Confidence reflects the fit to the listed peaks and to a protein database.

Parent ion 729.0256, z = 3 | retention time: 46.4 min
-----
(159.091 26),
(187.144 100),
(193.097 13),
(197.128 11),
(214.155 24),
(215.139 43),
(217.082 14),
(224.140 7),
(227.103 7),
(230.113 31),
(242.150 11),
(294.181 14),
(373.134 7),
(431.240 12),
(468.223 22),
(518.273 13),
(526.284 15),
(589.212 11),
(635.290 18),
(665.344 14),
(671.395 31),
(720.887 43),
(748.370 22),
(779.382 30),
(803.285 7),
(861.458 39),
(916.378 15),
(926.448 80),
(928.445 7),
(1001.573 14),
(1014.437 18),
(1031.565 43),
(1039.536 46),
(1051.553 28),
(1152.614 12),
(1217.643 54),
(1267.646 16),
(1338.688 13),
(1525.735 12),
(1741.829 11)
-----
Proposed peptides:
* TLTQSEADADILFNFSHFK selected as M+1 (probable)
PTMs: none
Chemical formula: C99H146N24O32
Explained intensity: 50%
Bond coverage: 11 of 18
Protein's organism: Homo sapiens
Residues whose order the peaks leave open: T1-L2, T3-D8, F18-K19
Interpreted peaks: a2+ 187.144, b2-H2O+ 197.128, b2+ 215.139, internal SE 217.082, internal TQ 230.113, y2+ 294.181, internal ADAD 373.134, y3+ 431.240, y4+ 518.273, y5+ 665.344, y6+ 779.382, y7+ 926.448, b10-H2O+ 1014.437, y8+ 1039.536, y9+ 1152.614, y10+ 1267.646, y11+ 1338.688

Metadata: Sample organism: Homo sapiens. Sample details: run type: fraction series; strain: Hep3B; material: cells; health: hepatocellular carcinoma; method: Q Exactive, data-dependent LC-MS/MS; fraction: fraction 10. Which fragmentation method? HCD.